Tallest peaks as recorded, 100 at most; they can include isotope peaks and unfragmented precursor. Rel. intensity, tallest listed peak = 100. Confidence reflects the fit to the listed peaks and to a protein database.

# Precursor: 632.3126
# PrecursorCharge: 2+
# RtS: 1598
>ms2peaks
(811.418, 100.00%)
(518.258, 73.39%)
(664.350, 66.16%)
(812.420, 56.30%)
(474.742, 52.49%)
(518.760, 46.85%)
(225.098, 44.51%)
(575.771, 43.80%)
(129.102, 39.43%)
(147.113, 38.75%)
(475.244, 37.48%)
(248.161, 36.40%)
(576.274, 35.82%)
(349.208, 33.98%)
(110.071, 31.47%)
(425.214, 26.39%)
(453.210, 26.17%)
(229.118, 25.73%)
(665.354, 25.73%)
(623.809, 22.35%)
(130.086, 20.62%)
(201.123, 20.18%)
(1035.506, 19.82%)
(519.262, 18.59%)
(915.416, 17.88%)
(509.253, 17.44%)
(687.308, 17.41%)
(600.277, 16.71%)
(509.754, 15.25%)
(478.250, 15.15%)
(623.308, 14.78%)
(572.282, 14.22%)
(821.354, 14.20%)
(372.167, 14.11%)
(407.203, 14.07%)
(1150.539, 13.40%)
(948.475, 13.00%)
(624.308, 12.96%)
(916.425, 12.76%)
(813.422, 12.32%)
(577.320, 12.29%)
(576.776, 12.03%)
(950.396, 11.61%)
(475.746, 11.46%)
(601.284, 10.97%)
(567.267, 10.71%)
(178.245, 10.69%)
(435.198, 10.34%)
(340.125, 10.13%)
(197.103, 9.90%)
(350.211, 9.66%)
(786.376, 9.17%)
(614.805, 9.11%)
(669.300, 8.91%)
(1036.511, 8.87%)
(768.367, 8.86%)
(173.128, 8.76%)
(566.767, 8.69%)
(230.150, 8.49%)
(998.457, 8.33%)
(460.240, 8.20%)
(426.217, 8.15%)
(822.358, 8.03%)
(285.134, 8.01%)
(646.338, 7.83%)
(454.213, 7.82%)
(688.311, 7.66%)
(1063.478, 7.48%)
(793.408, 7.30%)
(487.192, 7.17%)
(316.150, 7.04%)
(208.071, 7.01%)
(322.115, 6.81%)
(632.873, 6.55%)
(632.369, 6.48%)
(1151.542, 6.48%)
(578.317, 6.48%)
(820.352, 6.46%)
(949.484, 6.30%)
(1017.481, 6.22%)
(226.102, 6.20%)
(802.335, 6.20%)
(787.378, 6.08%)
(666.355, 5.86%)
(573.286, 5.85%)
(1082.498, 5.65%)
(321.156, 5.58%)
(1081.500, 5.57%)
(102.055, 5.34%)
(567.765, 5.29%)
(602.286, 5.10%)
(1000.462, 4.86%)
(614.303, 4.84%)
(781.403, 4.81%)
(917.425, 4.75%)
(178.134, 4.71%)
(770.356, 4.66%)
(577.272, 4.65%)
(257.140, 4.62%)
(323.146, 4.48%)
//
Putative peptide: IDSHFSVETTK
Reliability: firm, 99%
PTMs: none; Molecular formula: C55H86N14O20; Monoisotopic mass: 1262.6143 Da; Error: -2.9 ppm; Explained intensity: 89%; Cleavages seen: 10 of 10; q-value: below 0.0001; Order not shown by the fragments: none
Annotation: 102.055 is imm E | 110.071 is imm H | 129.102 is y1-H2O | 130.086 is y1-NH3 | 147.113 is y1 | 197.103 is internal SH-CO | 201.123 is a2 | 225.098 is internal SH | 226.102 is internal SH iso1 | 229.118 is b2 | 230.150 is y2-H2O | 248.161 is y2 | 257.140 is internal HF-CO | 285.134 is internal HF | 316.150 is b3 | 322.115 is internal DSH-H2O | 340.125 is internal DSH | 349.208 is y3 | 350.211 is y3 iso1 | 372.167 is internal SHF | 425.214 is a4 | 426.217 is a4 iso1 | 435.198 is b4-H2O | 453.210 is b4 | 454.213 is b4 iso1 | 460.240 is y4-H2O | 474.742 is y8++ | 475.244 is y8++ iso1 | 475.746 is y8++ iso2 | 478.250 is y4 | 487.192 is internal DSHF | 509.253 is y9-H2O++ | 509.754 is y9-H2O++ iso1 | 518.258 is y9++ | 518.760 is y9++ iso1 | 519.262 is y9++ iso2 | 566.767 is y10-H2O++ | 567.267 is y10-H2O++ iso1 | 567.765 is y10-H2O++ iso2 | 572.282 is a5 | 573.286 is a5 iso1 | 575.771 is y10++ | 576.274 is y10++ iso1 | 576.776 is y10++ iso2 | 577.272 is y10++ iso3 | 577.320 is y5 | 600.277 is b5 | 601.284 is b5 iso1 | 602.286 is b5 iso2 | 623.308 is p-H2O++ | 623.809 is p-H2O++ iso1 | 624.308 is p-H2O++ iso2 | 646.338 is y6-H2O | 664.350 is y6 | 665.354 is y6 iso1 | 666.355 is y6 iso2 | 669.300 is b6-H2O | 687.308 is b6 | 688.311 is b6 iso1 | 768.367 is b7-H2O | 786.376 is b7 | 787.378 is b7 iso1 | 793.408 is y7-H2O | 811.418 is y7 | 812.420 is y7 iso1 | 813.422 is y7 iso2 | 915.416 is b8 | 916.425 is b8 iso1 | 917.425 is b8 iso2 | 948.475 is y8 | 949.484 is y8 iso1 | 998.457 is b9-H2O | 1035.506 is y9 | 1036.511 is y9 iso1 | 1150.539 is y10 | 1151.542 is y10 iso1

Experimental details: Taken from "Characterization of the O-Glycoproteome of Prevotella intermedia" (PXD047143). The sample derives from Prevotella intermedia ATCC 25611 = DSM 20706. Experimental condition: strain: ATCC 25611. Peptides were produced with trypsin as the protease. Mass spectrometer: Orbitrap Fusion Lumos.